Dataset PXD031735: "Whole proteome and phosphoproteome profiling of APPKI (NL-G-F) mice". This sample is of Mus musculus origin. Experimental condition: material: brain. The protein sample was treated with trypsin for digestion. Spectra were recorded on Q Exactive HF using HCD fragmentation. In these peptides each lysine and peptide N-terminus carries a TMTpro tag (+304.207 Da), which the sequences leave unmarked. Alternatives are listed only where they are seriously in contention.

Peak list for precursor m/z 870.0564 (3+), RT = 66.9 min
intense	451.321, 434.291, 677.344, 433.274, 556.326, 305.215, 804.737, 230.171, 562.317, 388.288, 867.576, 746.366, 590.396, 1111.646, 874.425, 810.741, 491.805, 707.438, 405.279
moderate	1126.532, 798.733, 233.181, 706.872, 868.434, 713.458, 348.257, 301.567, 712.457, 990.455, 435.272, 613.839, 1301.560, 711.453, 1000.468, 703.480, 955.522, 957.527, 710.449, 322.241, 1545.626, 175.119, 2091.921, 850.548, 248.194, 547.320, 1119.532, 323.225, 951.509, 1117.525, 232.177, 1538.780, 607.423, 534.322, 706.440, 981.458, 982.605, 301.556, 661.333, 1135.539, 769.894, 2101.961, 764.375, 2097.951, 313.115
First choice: QEDS[Phospho]QGS[Phospho]GEDEDFIRK
Estimated probability: 0.99
Modified residues: phosphorylation on S4 and phosphorylation on S7
Molecular formula: C90[13C]14H166N24[15N]4O45P2
Mass error: +3.3 ppm
Bond coverage: 10 of 15
Observed mass: 2607.147 Da
What each peak is: 305.215: whole tag; 405.279: a1; 433.274: b1; 434.291: y4^2+; 451.321: y1; 491.805: y5^2+; 534.322: a2; 547.320: y6-H2O^2+; 556.326: y6^2+; 562.317: b2; 590.396: y2-NH3; 607.423: y2; 613.839: y7^2+; 677.344: b3; 703.480: y3-NH3; 706.872: y9^2+; 746.366: b4-H3PO4; 769.894: y11-H3PO4^2+; 850.548: y4-NH3; 867.576: y4; 874.425: b5-H3PO4; 982.605: y5; 1111.646: y6; 1538.780: y11-H3PO4